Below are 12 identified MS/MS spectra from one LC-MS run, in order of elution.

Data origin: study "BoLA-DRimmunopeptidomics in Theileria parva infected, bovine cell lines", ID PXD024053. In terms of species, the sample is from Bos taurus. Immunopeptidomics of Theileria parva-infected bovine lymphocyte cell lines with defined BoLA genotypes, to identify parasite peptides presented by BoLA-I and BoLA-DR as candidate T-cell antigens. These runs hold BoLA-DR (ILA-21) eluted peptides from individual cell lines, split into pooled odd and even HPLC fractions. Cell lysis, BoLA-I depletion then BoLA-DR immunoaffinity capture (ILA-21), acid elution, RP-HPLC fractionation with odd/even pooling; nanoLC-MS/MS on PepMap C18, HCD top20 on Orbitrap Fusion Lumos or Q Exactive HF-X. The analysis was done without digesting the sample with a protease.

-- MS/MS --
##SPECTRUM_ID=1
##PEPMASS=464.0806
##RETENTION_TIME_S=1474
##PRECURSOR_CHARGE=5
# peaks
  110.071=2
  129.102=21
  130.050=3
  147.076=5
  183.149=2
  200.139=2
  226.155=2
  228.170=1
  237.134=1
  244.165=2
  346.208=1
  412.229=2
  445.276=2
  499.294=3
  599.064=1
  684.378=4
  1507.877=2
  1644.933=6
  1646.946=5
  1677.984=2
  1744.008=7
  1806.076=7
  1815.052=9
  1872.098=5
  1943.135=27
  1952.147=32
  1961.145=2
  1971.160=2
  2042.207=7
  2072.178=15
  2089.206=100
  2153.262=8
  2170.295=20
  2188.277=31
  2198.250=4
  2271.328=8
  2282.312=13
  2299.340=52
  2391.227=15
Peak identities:
* 147.076 = y1 +Q
* 346.208 = y3 +AK
* 445.276 = y4 +V
* 1952.147 = y19
* 2089.206 = y20 +H
* 2188.277 = y21 +V
* 228.170 = b2 +KV
* 1646.946 = b16
* 1744.008 = b17 +P
* 1872.098 = b18 +K
* 1971.160 = b19 +V
* 2042.207 = b20 +A
* 2170.295 = b21 +K
* 130.050 = y1-NH3
* 1677.984 = y16-NH3
* 2072.178 = y20-NH3
* 2153.262 = b21-NH3
* 200.139 = int(AK)
* 226.155 = int(PK)
* 237.134 = int(VH)
* 110.071 = imm. H
Candidates, best first: {"KVHGSLARAGKVRGQTPKVAKQ": "90%"}
Modifications: none
Elemental formula: C100H178N36O27
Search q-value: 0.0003

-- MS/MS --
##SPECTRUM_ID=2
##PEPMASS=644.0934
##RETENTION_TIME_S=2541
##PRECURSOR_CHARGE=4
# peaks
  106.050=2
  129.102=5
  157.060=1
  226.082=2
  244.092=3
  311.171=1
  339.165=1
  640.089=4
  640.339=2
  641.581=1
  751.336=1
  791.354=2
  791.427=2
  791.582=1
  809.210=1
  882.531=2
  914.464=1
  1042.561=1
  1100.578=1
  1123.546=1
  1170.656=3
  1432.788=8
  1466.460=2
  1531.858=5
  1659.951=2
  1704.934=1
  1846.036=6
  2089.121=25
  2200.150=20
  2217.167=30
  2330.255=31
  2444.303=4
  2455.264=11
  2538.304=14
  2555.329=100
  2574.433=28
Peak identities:
* 914.464 = y7
* 1042.561 = y8 +K
* 1170.656 = y9 +K
* 1432.788 = y11 +YV
* 1531.858 = y12 +V
* 1659.951 = y13 +K
* 1846.036 = y14 +W
* 2089.121 = y16 +NE
* 2217.167 = y17 +Q
* 2330.255 = y18 +I
* 2444.303 = y19 +N
* 244.092 = b2 +EN
* 2200.150 = y17-NH3
* 1100.578 = y17-NH3++
* 226.082 = b2-H2O
* 339.165 = b3-H2O
* 1123.546 = b9-H2O
Candidates, best first: {"ENIQNEWKVYVKKPLDREER": "99%"}
Modifications: none
Elemental formula: C114H181N33O35
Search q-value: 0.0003
Protein's organism: Bos taurus

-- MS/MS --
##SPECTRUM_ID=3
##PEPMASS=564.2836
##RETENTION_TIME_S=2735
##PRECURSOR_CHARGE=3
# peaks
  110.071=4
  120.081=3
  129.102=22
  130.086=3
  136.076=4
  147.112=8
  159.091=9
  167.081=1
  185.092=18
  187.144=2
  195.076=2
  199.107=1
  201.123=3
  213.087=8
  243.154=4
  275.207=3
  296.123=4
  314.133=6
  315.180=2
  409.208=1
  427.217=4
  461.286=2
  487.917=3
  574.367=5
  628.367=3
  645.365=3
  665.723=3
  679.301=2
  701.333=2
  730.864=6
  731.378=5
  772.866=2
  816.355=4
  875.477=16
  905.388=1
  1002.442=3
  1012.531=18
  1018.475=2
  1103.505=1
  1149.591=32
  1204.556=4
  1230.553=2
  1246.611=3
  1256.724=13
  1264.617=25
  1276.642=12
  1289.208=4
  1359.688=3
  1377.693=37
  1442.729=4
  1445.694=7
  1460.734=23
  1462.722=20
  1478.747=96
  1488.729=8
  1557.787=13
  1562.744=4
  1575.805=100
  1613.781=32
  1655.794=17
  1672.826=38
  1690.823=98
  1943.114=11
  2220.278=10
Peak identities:
* 147.112 = y1 +K
* 275.207 = y2 +K
* 461.286 = y3 +W
* 574.367 = y4 +L
* 875.477 = y6 +WD
* 1012.531 = y7 +H
* 1149.591 = y8 +H
* 1264.617 = y9 +D
* 1377.693 = y10 +L
* 1478.747 = y11 +T
* 1575.805 = y12 +P
* 213.087 = b2 +DP
* 314.133 = b3 +T
* 427.217 = b4 +L
* 679.301 = b6 +DH
* 816.355 = b7 +H
* 1002.442 = b8 +W
* 1230.553 = b10 +DL
* 772.866 = b12++ +WK
* 129.102 = y1-H2O
* 130.086 = y1-NH3
* 1246.611 = y9-H2O
* 1359.688 = y10-H2O
* 1460.734 = y11-H2O
* 1557.787 = y12-H2O
* 195.076 = b2-H2O
* 296.123 = b3-H2O
* 409.208 = b4-H2O
* 185.092 = a2
* 1690.823 = prec
* 199.107 = int(PT)
* 315.180 = int(WK)
* 701.333 = int(PTLDHH)
* 110.071 = imm. H
* 159.091 = imm. W
Candidates, best first: {"DPTLDHHWDLWKK": "99%"}
Modifications: none
Elemental formula: C79H111N21O21
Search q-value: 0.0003
Protein's organism: Bos taurus

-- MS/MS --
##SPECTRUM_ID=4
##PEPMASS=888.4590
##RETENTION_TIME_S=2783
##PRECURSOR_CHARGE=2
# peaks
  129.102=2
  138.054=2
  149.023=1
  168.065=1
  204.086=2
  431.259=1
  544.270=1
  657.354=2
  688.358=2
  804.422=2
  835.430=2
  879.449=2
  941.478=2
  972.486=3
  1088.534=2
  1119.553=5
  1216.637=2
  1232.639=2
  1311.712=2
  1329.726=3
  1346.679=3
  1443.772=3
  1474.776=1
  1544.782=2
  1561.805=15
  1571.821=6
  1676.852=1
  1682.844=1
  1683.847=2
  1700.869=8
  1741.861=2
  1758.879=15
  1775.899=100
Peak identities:
* 688.358 = y6
* 835.430 = y7 +F
* 972.486 = y8 +H
* 1119.553 = y9 +F
* 1232.639 = y10 +I
* 1346.679 = y11 +N
* 1474.776 = y12 +K
* 1561.805 = y13 +S
* 544.270 = b5
* 657.354 = b6 +I
* 804.422 = b7 +F
* 941.478 = b8 +H
* 1216.637 = b10 +FK
* 1329.726 = b11 +I
* 1443.772 = b12 +N
* 1571.821 = b13 +Q
* 1700.869 = b14 +E
* 1544.782 = y13-NH3
* 1311.712 = b11-H2O
* 1682.844 = b14-H2O
* 1683.847 = b14-NH3
* 879.449 = prec-H2O++
* 1775.899 = prec
Candidates, best first: {"VDSKNIFHFKINQEG": "99%"}
Modifications: none
Elemental formula: C80H122N22O24
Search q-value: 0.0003
Protein's organism: Bos taurus

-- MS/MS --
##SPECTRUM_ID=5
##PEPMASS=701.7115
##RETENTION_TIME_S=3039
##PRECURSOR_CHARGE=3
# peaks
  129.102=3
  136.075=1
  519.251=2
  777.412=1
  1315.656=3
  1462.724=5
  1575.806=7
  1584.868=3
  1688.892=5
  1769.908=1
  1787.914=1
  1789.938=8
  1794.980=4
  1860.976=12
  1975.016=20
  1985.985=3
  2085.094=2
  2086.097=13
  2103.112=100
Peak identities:
* 519.251 = y4
* 1315.656 = y11
* 1462.724 = y12 +F
* 1575.806 = y13 +L
* 1688.892 = y14 +L
* 1789.938 = y15 +T
* 1860.976 = y16 +A
* 1975.016 = y17 +N
* 1584.868 = b14
* 2103.112 = prec
Candidates, best first: {"KNATLLFPESIRVDTRDQ": "90%"}
Modifications: none
Elemental formula: C91H151N27O30
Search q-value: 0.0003
Protein's organism: Bos taurus

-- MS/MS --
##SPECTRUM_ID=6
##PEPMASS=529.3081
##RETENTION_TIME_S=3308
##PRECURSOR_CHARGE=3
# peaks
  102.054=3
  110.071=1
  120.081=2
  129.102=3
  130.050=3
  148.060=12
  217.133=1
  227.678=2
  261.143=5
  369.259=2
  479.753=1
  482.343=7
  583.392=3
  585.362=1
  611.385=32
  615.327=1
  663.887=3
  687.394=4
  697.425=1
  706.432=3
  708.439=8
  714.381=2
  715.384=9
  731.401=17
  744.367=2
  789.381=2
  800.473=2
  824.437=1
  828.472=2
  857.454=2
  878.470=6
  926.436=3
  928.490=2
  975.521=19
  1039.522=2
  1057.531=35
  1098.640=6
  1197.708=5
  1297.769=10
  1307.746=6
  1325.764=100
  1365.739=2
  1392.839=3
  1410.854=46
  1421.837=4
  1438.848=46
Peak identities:
* 148.060 = y1 +E
* 261.143 = y2 +I
* 731.401 = y6
* 878.470 = y7 +F
* 975.521 = y8 +P
* 369.259 = b3 +IRV
* 482.343 = b4 +I
* 611.385 = b5 +E
* 708.439 = b6 +P
* 1098.640 = b9 +FSR
* 1197.708 = b10 +V
* 1325.764 = b11 +Q
* 1438.848 = b12 +I
* 130.050 = y1-H2O
* 714.381 = y6-NH3
* 479.753 = y8-NH3++
* 1307.746 = b11-H2O
* 583.392 = a5
* 1297.769 = a11
* 1410.854 = a12
* 715.384 = int(PFSRVQ)
* 102.054 = imm. E
* 120.081 = imm. F
Candidates, best first: {"IRVIEPFSRVQIE": "99%"}
Modifications: none
Elemental formula: C72H120N20O20
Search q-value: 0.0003
Protein's organism: Bos taurus

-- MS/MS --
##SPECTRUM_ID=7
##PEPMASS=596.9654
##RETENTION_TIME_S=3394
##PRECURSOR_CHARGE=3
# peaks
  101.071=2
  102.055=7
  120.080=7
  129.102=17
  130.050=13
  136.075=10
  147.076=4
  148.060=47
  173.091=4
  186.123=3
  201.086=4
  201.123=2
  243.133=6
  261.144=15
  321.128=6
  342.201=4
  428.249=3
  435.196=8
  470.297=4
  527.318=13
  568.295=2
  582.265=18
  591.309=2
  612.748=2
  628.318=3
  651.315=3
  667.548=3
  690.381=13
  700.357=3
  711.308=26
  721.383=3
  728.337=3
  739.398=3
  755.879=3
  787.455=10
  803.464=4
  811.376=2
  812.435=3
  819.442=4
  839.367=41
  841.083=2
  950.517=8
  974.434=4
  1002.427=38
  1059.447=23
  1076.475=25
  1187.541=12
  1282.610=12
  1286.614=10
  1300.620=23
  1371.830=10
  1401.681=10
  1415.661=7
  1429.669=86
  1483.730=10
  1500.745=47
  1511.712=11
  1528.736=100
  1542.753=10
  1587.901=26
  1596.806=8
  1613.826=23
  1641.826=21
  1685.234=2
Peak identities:
* 148.060 = y1 +E
* 261.144 = y2 +I
* 787.455 = y7
* 950.517 = y8 +Y
* 435.196 = b3 +RDY
* 582.265 = b4 +F
* 711.308 = b5 +E
* 839.367 = b6 +Q
* 1002.427 = b7 +Y
* 1059.447 = b8 +G
* 1187.541 = b9 +K
* 1300.620 = b10 +I
* 1429.669 = b11 +E
* 1528.736 = b12 +V
* 1641.826 = b13 +I
* 130.050 = y1-H2O
* 243.133 = y2-H2O
* 342.201 = y3-H2O
* 1282.610 = b10-H2O
* 1511.712 = b12-NH3
* 811.376 = a6
* 974.434 = a7
* 1401.681 = a11
* 1500.745 = a12
* 1613.826 = a13
* 186.123 = int(GK)
* 428.249 = int(GKIE)
* 470.297 = int(KIEV)
* 101.071 = imm. Q
* 102.055 = imm. E
* 120.080 = imm. F
* 136.075 = imm. Y
Candidates, best first: {"RDYFEQYGKIEVIE": "99%"}
Modifications: none
Elemental formula: C82H121N19O26
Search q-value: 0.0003

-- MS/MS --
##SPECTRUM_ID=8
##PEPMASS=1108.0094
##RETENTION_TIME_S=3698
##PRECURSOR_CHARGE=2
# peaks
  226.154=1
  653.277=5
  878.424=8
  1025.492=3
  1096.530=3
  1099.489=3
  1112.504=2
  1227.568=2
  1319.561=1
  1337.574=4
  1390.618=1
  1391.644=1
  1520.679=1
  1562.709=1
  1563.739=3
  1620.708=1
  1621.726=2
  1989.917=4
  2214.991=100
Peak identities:
* 653.277 = y6
* 878.424 = y8 +PK
* 1025.492 = y9 +F
* 1096.530 = y10 +A
* 1227.568 = y11 +M
* 1390.618 = y12 +Y
* 1620.708 = y14 +TE
* 1989.917 = y18
* 1337.574 = b12
* 1562.709 = b14 +PK
* 1319.561 = b12-H2O
* 1099.489 = prec-NH3++
* 2214.991 = prec
Candidates, best first: {"(-17.03)-QNPSGKTEYMAFPKPFESSS": "90%"}
Modifications: cyclisation to pyroglutamate on the N-terminus
Elemental formula: C99H143N23O33S
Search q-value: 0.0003
Protein's organism: Bos taurus

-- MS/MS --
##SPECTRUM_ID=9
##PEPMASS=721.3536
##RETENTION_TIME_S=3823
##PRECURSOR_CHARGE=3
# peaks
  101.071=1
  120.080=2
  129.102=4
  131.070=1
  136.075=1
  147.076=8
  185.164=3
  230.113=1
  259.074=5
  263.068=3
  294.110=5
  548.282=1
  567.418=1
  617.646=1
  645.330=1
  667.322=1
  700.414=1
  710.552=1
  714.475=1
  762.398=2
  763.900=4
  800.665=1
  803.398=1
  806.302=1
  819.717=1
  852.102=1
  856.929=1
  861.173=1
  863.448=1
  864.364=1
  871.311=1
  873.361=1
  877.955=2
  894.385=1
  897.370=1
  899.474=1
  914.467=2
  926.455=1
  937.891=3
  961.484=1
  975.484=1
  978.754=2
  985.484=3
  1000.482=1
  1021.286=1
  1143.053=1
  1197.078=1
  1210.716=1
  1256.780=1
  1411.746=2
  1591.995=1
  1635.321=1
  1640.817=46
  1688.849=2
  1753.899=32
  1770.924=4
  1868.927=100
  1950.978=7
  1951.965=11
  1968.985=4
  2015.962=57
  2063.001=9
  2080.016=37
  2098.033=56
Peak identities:
* 147.076 = y1 +Q
* 294.110 = y2 +M(+15.99)
* 1411.746 = b12
* 1640.817 = b14 +ND
* 1753.899 = b15 +L
* 1868.927 = b16 +D
* 2015.962 = b17 +M(+15.99)
* 230.113 = y2-CH4SO
* 926.455 = b16-NH3++
* 1951.965 = b17-CH4SO
* 129.102 = a2
* 263.068 = int(DM(+15.99))
* 101.071 = imm. Q
Candidates, best first: {"VGEDTIRRIEELNDLDM(+15.99)Q": "90%"}
Modifications: oxidation on M17
Elemental formula: C88H148N26O35S
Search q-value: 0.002
Protein's organism: Bos taurus

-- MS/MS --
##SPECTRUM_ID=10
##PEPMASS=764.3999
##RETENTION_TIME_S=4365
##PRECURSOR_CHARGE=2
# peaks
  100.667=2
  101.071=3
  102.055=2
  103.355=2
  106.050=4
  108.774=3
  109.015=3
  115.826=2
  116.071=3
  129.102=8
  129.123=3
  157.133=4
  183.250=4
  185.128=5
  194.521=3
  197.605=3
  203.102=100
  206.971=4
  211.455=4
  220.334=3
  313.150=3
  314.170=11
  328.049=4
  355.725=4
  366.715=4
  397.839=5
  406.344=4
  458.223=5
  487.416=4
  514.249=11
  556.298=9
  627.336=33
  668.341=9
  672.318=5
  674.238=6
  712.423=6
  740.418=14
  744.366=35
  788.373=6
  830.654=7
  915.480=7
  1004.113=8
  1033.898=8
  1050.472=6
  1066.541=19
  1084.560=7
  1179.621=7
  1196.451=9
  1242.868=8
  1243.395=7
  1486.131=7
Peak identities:
* 106.050 = y1 +S
* 203.102 = y2 +P
* 788.373 = y7
* 185.128 = b2 +LA
* 314.170 = b3 +E
* 556.298 = b5 +IE
* 627.336 = b6 +A
* 740.418 = b7 +I
* 1084.560 = b10 +QES
* 313.150 = y3-H2O
* 514.249 = y5-NH3
* 1066.541 = b10-H2O
* 1179.621 = b11-H2O
* 157.133 = a2
* 712.423 = a7
* 458.223 = int(IQES)
* 101.071 = imm. Q
* 102.055 = imm. E
Candidates, best first: {"LAEIEAIQESLQPS": "99%"}
Modifications: none
Elemental formula: C66H110N16O25
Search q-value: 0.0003
Protein's organism: Bos taurus

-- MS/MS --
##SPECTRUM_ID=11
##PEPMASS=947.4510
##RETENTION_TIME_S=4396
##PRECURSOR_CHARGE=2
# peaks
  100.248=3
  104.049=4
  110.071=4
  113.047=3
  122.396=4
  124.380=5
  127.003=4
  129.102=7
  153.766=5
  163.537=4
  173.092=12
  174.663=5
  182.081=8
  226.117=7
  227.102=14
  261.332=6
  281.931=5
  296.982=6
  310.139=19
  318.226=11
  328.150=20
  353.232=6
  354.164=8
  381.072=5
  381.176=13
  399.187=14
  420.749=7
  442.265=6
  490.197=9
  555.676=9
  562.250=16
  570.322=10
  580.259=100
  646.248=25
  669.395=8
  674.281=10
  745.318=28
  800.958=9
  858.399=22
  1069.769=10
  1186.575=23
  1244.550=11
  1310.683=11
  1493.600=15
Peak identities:
* 182.081 = y1 +Y
* 354.164 = y3 +TA
* 580.259 = y5 +PE
* 646.248 = b6
* 745.318 = b7 +V
* 858.399 = b8 +I
* 1186.575 = b11 +TNL
* 562.250 = y5-H2O
* 173.092 = int(TA)
* 226.117 = int(QP)
* 227.102 = int(PE)
* 310.139 = int(PET-H2O)
* 328.150 = int(PET)
* 399.187 = int(PETA)
* 442.265 = int(ITNL)
Candidates, best first: {"ADAQEMVITNLQPETAY": "90%"}
Modifications: none
Elemental formula: C81H128N20O30S
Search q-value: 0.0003
Protein's organism: Bos taurus

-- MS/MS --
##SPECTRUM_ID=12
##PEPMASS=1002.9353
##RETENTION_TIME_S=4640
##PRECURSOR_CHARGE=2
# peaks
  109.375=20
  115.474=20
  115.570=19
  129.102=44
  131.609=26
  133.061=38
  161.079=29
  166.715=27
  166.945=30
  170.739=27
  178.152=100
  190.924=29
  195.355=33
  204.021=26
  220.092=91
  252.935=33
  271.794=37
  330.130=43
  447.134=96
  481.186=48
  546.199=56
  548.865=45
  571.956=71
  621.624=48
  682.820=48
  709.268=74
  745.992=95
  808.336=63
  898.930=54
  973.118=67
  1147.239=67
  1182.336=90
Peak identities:
* 133.061 = y1 +N
* 220.092 = y2 +S
* 447.134 = b4
* 546.199 = b5 +V
* 709.268 = b6 +Y
* 808.336 = b7 +V
* 330.130 = int(DDV)
Candidates, best first: {"TDDDVYVGYESLELADSN": "90%"}
Modifications: none
Elemental formula: C85H125N19O37
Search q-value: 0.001
Protein's organism: Bos taurus